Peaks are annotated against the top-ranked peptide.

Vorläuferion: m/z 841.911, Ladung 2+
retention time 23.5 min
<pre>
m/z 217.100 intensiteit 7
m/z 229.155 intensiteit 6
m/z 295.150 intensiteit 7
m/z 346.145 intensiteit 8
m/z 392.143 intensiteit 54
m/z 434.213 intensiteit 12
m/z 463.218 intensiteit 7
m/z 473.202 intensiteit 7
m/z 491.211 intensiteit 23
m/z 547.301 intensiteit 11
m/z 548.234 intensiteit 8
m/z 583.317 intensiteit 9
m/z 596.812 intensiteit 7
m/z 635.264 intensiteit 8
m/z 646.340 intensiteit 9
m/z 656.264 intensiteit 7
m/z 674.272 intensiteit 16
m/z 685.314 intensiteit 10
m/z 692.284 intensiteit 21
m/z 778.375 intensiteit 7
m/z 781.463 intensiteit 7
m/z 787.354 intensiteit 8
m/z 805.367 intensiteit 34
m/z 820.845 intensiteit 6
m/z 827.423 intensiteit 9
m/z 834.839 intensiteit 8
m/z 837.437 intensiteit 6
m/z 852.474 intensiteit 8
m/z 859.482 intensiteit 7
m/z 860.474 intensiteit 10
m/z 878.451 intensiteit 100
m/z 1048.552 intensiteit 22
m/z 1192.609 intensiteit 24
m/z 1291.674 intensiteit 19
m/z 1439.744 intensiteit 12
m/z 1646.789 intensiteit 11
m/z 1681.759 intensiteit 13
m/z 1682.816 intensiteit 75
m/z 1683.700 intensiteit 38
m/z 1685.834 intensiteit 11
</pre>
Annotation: 392.143 [b3], 434.213 [y3], 463.218 [a4], 473.202 [b4-H2O], 491.211 [b4], 547.301 [y4], 548.234 [b5], 596.812 [y11^2], 635.264 [b6], 646.340 [y12^2], 674.272 [b7-H2O], 692.284 [b7], 787.354 [b8-H2O], 805.367 [b8], 878.451 [y7], 1048.552 [y9], 1192.609 [y11], 1291.674 [y12], 1682.816 [precursor]
Interpretation: EDFVGSGLPSFLVC[+57.0215]R
Estimated confidence: 99%
Close rivals: none found
Modifications: carbamidomethylation on C14; Calculated mass: 1681.8134 Da; Cleavages seen: 8 of 14; Protein: TIGR03790 family protein (Amuc_0199, B2UM94); Position in protein: 170-184

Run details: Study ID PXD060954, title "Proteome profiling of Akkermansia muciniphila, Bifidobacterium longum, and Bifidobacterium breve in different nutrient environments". Sample source (organism): Akkermansia muciniphila ATCC BAA-835. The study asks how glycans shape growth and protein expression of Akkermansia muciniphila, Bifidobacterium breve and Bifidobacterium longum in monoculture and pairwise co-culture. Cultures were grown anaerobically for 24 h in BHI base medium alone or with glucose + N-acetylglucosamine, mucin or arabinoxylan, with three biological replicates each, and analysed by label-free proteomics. Sample conditions: strain: ATCC BAA-835; treatment: monoculture; medium: BHI base medium; material: cell pellet; time: 24 h. Proteins were digested with trypsin. Measured on timsTOF Pro.